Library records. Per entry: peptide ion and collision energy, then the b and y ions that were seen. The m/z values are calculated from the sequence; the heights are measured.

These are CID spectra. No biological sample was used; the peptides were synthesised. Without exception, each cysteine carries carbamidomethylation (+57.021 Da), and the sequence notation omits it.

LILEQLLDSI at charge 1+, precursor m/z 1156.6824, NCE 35
340.259	3	b3
469.302	3	b4
560.329	2	y5
597.361	20	b5
688.388	3	y6
710.445	29	b6
817.430	6	y7
823.529	40	b7
930.514	6	y8
938.556	39	b8
1025.588	100	b9
1043.598	22	y9

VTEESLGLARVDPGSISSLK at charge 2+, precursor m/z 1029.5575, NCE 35
434.261	3	y4
547.345	1	y5
634.377	2	y6
756.941	1	y15^2
788.451	88	y8
800.457	4	y16^2
812.931	2	b16^2
829.430	2	b8
864.978	3	y17^2
899.963	1	b18^2
903.478	2	y9
929.499	2	y18^2
956.505	3	b19^2
1002.547	3	y10
1056.568	3	b10
1155.637	4	b11
1158.648	1	y11
1229.685	2	y12
1270.664	100	b12
1399.790	4	y14
1511.770	2	b15
1512.874	1	y15
1624.854	3	b16
1711.886	2	b17
1912.002	2	b19

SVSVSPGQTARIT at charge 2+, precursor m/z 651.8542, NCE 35
187.108	1	b2
233.150	2	y2
274.140	9	b3
345.201	2	y6^2
373.208	5	b4
373.711	2	y7^2
389.251	8	y3
422.238	16	y8^2
460.240	21	b5
465.754	16	y9^2
515.288	4	y10^2
535.783	15	b11^2
557.293	3	b6
558.804	28	y11^2
561.336	14	y5
592.325	35	b12^2
608.338	7	y12^2
614.314	6	b7
689.394	3	y6
742.373	7	b8
746.416	8	y7
843.421	100	b9
914.458	5	b10
930.500	71	y9
1029.569	5	y10
1070.559	8	b11
1116.601	13	y11

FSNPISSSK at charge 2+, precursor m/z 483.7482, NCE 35
234.145	2	y2
235.108	24	b2
309.676	3	y6^2
321.177	6	y3
349.151	13	b3
366.698	26	y7^2
408.209	13	y4
446.203	2	b4
521.293	4	y5
559.287	4	b5
618.346	100	y6
646.320	2	b6
732.389	78	y7
733.352	31	b7
819.421	15	y8
820.384	8	b8

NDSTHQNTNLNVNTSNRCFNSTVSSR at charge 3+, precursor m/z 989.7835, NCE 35
349.183	2	y3
418.157	1	b4
448.251	2	y4
549.299	3	y5
555.216	10	b5
607.291	3	y10^2
620.271	1	b11^2
636.331	7	y6
664.312	2	y11^2
683.274	14	b6
707.828	9	y12^2
726.827	1	b13^2
750.374	3	y7
758.352	9	y13^2
777.351	2	b14^2
797.317	6	b7
815.374	32	y14^2
864.908	12	y15^2
877.888	3	b16^2
897.442	6	y8
898.365	8	b8
921.929	32	y16^2
955.939	12	b17^2
978.471	97	y17^2
1012.408	3	b9
1035.954	25	b18^2
1057.473	3	y9
1086.016	36	y19^2
1109.488	5	b19^2
1125.492	6	b10
1143.038	100	y20^2
1207.067	79	y21^2
1210.026	2	b21^2
1213.574	3	y10
1239.535	4	b11
1275.597	33	y22^2
1310.084	1	b23^2
1326.121	2	y23^2
1327.617	4	y11
1338.603	7	b12
1397.116	3	b25^2
1452.646	2	b13
1553.694	2	b14

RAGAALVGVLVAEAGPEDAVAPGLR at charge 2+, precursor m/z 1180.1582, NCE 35
427.241	1	b5
442.277	11	y4
513.314	4	y5
540.325	2	b6
612.383	4	y6
639.394	2	b7
639.880	2	b14^2
683.420	100	y7
696.415	3	b8
781.438	2	b17^2
795.484	4	b9
798.447	16	y8
838.952	2	b18^2
874.471	2	b19^2
908.568	4	b10
910.499	1	y19^2
959.523	5	b21^2
1002.560	2	y21^2
1007.636	7	b11
1024.542	4	y10
1036.560	1	b23^2
1038.078	1	y22^2
1078.673	6	b12
1081.564	7	y11
1093.102	2	b24^2
1152.601	33	y12
1207.716	26	b13
1278.753	7	b14
1281.643	4	y13
1335.774	7	b15
1352.680	7	y14
1432.827	1	b16
1451.749	6	y15
1561.870	11	b17
1564.833	7	y16
1663.901	3	y17
1676.897	78	b18
1720.923	5	y18
1747.934	2	b19
1819.991	5	y19
1847.002	5	b20
1918.039	12	b21